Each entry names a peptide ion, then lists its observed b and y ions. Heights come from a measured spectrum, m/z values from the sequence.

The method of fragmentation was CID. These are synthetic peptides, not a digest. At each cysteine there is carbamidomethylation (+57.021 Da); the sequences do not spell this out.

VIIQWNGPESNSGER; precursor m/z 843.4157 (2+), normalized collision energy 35
304.162 6 y2
326.244 4 b3
361.183 15 y3
454.302 19 b4
523.729 10 y10 2+
562.258 24 y5
616.768 16 y11 2+
640.382 66 b5
649.290 11 y6
680.797 44 y12 2+
737.339 100 y13 2+
754.425 47 b6
778.333 41 y7
793.882 14 y14 2+
811.446 78 b7
875.385 35 y8
908.499 6 b8
932.407 95 y9
1037.542 31 b9
1046.450 91 y10
1124.573 33 b10
1232.529 36 y11
1238.616 14 b11
1325.648 6 b12
1360.588 3 y12
1473.672 18 y13
1511.713 18 b14

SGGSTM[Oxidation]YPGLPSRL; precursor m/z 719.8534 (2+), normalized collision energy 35
202.082 1 b3
288.203 2 y2
289.114 1 b4
370.227 1 y7 2+
375.235 1 y3
390.162 1 b5
472.288 100 y4
537.197 2 b6
575.800 2 y10 2+
585.372 3 y5
619.316 2 y11 2+
642.393 4 y6
647.827 3 y12 2+
654.306 14 b13 2+
676.337 1 y13 2+
700.261 15 b7
739.446 58 y7
797.313 1 b8
854.335 2 b9
902.509 17 y8
967.419 58 b10
1049.545 6 y9
1064.472 1 b11
1150.593 2 y10
1151.504 3 b12
1237.625 1 y11
1294.646 1 y12
1307.605 1 b13

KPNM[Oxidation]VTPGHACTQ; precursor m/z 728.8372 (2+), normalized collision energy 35
226.155 3 b2
248.124 8 y2
337.140 2 y6 2+
408.155 10 y3
479.192 6 y4
485.724 5 y9 2+
487.233 2 b4
489.745 8 b9 2+
525.263 20 b10 2+
586.302 15 b5
605.279 61 b11 2+
616.251 17 y5
616.263 17 y11 2+
655.803 43 b12 2+
664.790 57 y12 2+
673.272 7 y6
687.349 88 b6
770.325 100 y7
784.402 8 b7
841.424 6 b8
871.373 32 y8
970.441 7 y9
978.483 19 b9
1049.520 39 b10
1117.476 3 y10
1209.550 1 b11
1231.519 11 y11
1310.598 2 b12
1328.572 2 y12

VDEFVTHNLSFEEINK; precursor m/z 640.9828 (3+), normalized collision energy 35
215.103 11 b2
252.145 1 y4 2+
261.156 4 y2
316.666 2 y5 2+
344.145 8 b3
374.240 8 y3
390.200 21 y6 2+
414.698 1 b7 2+
433.716 9 y7 2+
471.719 6 b8 2+
490.258 5 y8 2+
491.214 14 b4
503.282 18 y4
528.261 67 b9 2+
547.280 2 y9 2+
571.777 55 b10 2+
590.282 10 b5
615.809 11 y10 2+
632.325 40 y5
645.312 1 b11 2+
666.333 49 y11 2+
691.330 2 b6
709.833 15 b12 2+
715.867 51 y12 2+
774.354 14 b13 2+
779.393 91 y6
828.389 4 b7
830.896 14 b14 2+
866.425 100 y7
942.432 9 b8
979.509 2 y8
1055.516 11 b9
1093.552 2 y9
1142.548 10 b10
1230.611 1 y10
1289.616 1 b11
1418.659 1 b12
1547.701 1 b13

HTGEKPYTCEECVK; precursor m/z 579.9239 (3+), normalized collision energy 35
213.093 1 b4 2+
239.114 15 b2
246.181 2 y2
268.131 1 y4 2+
277.140 1 b5 2+
296.135 1 b3
325.666 1 b6 2+
332.652 1 y5 2+
406.212 9 y3
407.198 10 b7 2+
412.667 2 y6 2+
425.178 5 b4
457.722 2 b8 2+
463.191 3 y7 2+
535.254 21 y4
537.737 5 b9 2+
544.723 2 y8 2+
553.273 11 b5
593.249 25 y9 2+
602.259 3 b10 2+
650.326 1 b6
664.297 9 y5
666.780 8 b11 2+
721.818 2 y11 2+
746.795 7 b12 2+
750.329 89 y12 2+
796.329 22 b13 2+
800.853 100 y13 2+
813.389 2 b7
824.328 18 y6
914.437 1 b8
925.375 21 y7
1074.467 1 b9
1088.439 4 y8
1185.491 20 y9
1203.510 1 b10
1313.586 1 y10
1332.552 1 b11

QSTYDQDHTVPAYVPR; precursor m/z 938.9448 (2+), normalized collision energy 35
272.172 3 y2
317.146 1 b3
371.240 5 y3
480.209 1 b4
488.194 1 b8 2+
520.288 2 y9 2+
534.303 2 y4
595.236 1 b5
605.341 2 y5
636.778 1 b11 2+
641.831 8 y11 2+
699.344 2 y12 2+
702.393 100 y6
723.294 1 b6
753.828 1 b13 2+
780.876 3 y13 2+
801.462 14 y7
803.363 1 b14 2+
831.400 6 y14 2+
838.321 2 b7
851.889 1 b15 2+
874.916 2 y15 2+
902.509 11 y8
975.380 1 b8
1039.568 16 y9
1076.428 3 b9
1154.595 4 y10
1175.496 17 b10
1272.549 1 b11
1282.654 8 y11
1343.586 1 b12
1397.681 2 y12
1506.650 2 b13
1560.744 1 y13
1605.718 2 b14
1661.792 1 y14
1702.771 1 b15

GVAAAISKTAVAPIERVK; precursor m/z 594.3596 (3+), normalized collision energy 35
228.134 6 b3
246.181 1 y2
266.166 1 y4 2+
299.171 4 b4
322.708 1 y5 2+
349.713 1 b8 2+
370.208 7 b5
371.235 47 y6 2+
400.237 2 b9 2+
402.282 3 y3
406.753 15 y7 2+
435.756 4 b10 2+
456.287 5 y8 2+
483.293 6 b6
485.290 7 b11 2+
491.806 1 y9 2+
520.809 3 b12 2+
531.325 9 y4
542.330 59 y10 2+
569.335 1 b13 2+
570.325 3 b7
606.377 3 y11 2+
644.409 8 y5
649.893 15 y12 2+
690.398 1 b15 2+
698.420 2 b8
706.435 37 y13 2+
741.462 100 y6
741.954 100 y14 2+
768.449 4 b16 2+
777.472 35 y15 2+
799.467 2 b9
812.991 59 y16 2+
817.983 6 b17 2+
862.525 1 y17 2+
870.504 14 b10
911.567 4 y8
969.573 11 b11
982.604 1 y9
1040.610 14 b12
1083.652 1 y10
1211.747 1 y11
1298.779 1 y12

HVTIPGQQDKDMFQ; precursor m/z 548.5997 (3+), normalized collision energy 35
226.137 1 b4 2+
237.135 1 b2
274.663 1 b5 2+
294.145 5 y2
303.174 1 b6 2+
338.182 1 b3
367.203 5 b7 2+
392.171 1 y6 2+
425.185 1 y3
431.233 3 b8 2+
451.266 14 b4
456.200 6 y7 2+
488.746 1 b9 2+
520.229 3 y8 2+
540.212 5 y4
597.266 4 y10 2+
605.341 2 b6
610.307 3 b11 2+
653.808 1 y11 2+
668.307 2 y5
675.827 33 b12 2+
704.332 1 y12 2+
733.399 3 b7
749.361 100 b13 2+
783.334 5 y6
861.458 1 b8
911.393 4 y7
976.485 1 b9
1039.451 1 y8
1096.473 1 y9
1104.580 1 b10
1193.526 1 y10
1219.607 1 b11

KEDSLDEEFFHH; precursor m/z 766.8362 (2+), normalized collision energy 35
258.145 5 b2
293.136 7 y2
373.172 13 b3
409.182 1 b7 2+
423.182 1 y6 2+
440.204 5 y3
460.204 1 b4
473.704 1 b8 2+
537.238 1 y8 2+
573.288 9 b5
580.754 3 y9 2+
587.273 21 y4
638.267 4 y10 2+
688.315 48 b6
689.302 41 b11 2+
702.789 25 y11 2+
716.315 26 y5
817.357 19 b7
845.358 43 y6
946.400 15 b8
960.385 27 y7
1073.469 7 y8
1093.468 14 b9
1160.501 27 y9
1240.537 31 b10
1275.528 17 y10
1377.596 100 b11
1404.570 16 y11

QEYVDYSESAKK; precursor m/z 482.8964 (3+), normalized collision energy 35
147.113 4 y1
217.142 5 y4 2+
258.108 4 b2
275.208 1 y2
281.663 3 y5 2+
325.179 17 y6 2+
346.245 3 y3
406.711 100 y7 2+
421.172 1 b3
433.277 17 y4
464.225 97 y8 2+
513.759 47 y9 2+
520.240 2 b4
562.320 15 y5
595.290 80 y10 2+
635.267 6 b5
649.352 14 y6
650.788 12 b11 2+
659.812 6 y11 2+
798.330 2 b6
812.415 3 y7
885.362 1 b7
927.442 2 y8
1014.405 1 b8
1026.510 1 y9
1101.437 1 b9
1172.474 1 b10

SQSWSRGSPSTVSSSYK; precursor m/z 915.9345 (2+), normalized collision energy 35
303.130 3 b3
310.176 14 y2
397.208 18 y3
429.714 1 y8 2+
478.240 2 y9 2+
484.240 23 y4
487.228 1 b9 2+
489.209 1 b4
530.744 2 b10 2+
550.267 2 y11 2+
571.272 71 y5
576.241 1 b5
581.268 3 b11 2+
628.318 3 y12 2+
630.802 8 b12 2+
670.341 20 y6
671.833 6 y13 2+
674.318 7 b13 2+
717.834 2 b14 2+
732.342 23 b6
764.873 14 y14 2+
771.388 16 y7
789.364 10 b7
808.389 34 y15 2+
842.882 5 b16 2+
858.420 21 y8
872.418 8 y16 2+
876.396 88 b8
955.473 70 y9
973.449 3 b9
1042.505 14 y10
1060.481 20 b10
1099.527 29 y11
1161.528 32 b11
1255.628 7 y12
1260.597 100 b12
1342.660 10 y13
1347.629 34 b13
1434.661 26 b14
1521.693 31 b15
1528.739 4 y14
1615.771 6 y15
1684.756 24 b16